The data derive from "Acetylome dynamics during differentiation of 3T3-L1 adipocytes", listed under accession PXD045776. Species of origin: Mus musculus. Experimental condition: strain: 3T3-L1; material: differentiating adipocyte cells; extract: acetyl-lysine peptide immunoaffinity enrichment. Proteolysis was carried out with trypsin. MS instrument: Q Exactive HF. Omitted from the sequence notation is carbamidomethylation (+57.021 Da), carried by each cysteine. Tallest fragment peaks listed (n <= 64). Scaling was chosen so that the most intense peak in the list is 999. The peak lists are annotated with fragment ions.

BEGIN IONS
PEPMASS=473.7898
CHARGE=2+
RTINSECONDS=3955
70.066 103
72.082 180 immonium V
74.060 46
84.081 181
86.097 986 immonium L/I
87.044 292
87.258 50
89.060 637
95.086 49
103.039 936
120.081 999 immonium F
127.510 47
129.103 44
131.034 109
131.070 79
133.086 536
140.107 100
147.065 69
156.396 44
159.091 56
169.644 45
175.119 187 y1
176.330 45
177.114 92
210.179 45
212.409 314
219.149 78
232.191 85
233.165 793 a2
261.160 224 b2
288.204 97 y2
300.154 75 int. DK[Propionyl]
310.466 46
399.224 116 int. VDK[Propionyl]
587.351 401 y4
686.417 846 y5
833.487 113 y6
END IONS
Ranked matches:
#1 LFVDK[Propionyl]IR, 90%
PTMs: propionylation on K5
Elemental formula: C45H75N11O11
Calculated monoisotopic mass: 945.5648 Da
Precursor error: +0.3 ppm
Order not shown by the fragments: D4-K5